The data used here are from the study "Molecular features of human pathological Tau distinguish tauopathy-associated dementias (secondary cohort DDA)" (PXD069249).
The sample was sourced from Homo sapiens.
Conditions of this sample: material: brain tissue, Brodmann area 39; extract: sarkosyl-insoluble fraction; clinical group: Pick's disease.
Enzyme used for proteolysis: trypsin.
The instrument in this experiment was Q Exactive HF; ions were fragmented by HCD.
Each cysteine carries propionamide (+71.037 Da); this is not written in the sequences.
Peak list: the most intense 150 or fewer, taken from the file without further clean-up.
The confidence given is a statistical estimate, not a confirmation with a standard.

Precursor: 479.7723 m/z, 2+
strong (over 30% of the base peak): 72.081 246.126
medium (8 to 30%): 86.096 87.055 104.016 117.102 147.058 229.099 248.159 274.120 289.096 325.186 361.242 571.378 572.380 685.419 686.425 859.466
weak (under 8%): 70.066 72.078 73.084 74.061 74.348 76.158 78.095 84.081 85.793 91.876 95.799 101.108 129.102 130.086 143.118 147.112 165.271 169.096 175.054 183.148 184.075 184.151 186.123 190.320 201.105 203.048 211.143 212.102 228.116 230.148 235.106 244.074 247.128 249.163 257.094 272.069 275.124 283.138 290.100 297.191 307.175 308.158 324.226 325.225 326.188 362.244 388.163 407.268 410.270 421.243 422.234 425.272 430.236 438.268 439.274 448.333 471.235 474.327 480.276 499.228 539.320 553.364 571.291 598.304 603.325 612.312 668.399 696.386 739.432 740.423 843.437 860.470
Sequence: VCNPIITK (prob. 0.99)
Calculated mass: 957.5317 Da; Bond coverage: 7 of 7; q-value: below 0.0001; Species: Homo sapiens
Assigned peaks: y(1)+ +K 147.11, y(2)+ +T 248.16, y(3)+ +I 361.24, y(4)+ +I 474.33, y(5)+ +P 571.38, y(6)+ +N 685.42, y(7)+ +C 859.47, y(7)++ 430.24, b(2)+ +VC 274.12, b(3)+ +N 388.16, b(5)+ +PI 598.30, y(1)-H2O+ 129.10, y(1)-NH3+ 130.09, y(2)-H2O+ 230.15, y(5)-H2O+ 553.36, y(6)-NH3+ 668.40, a(2)+ 246.13, internal PI-CO 183.15, internal PI 211.14, internal NP 212.10, internal CN 289.10, internal PII 324.23, internal NPI 325.19, internal PIIT 425.27, internal NPII 438.27, internal CNPI 499.23, imm(P) 70.07, imm(V) 72.08, imm(T) 74.06, imm(K-NH3) 84.08, imm(L/I) 86.10, imm(N) 87.06, imm(K) 101.11, imm(V) iso1 73.08, internal PI-CO iso1 184.15, a(2)+ iso1 247.13, y(2)+ iso1 249.16, b(2)+ iso1 275.12, internal CN iso1 290.10, internal NPI iso1 326.19, y(3)+ iso1 362.24, internal NPII iso1 439.27, y(5)+ iso1 572.38, y(6)+ iso1 686.43, y(7)+ iso1 860.47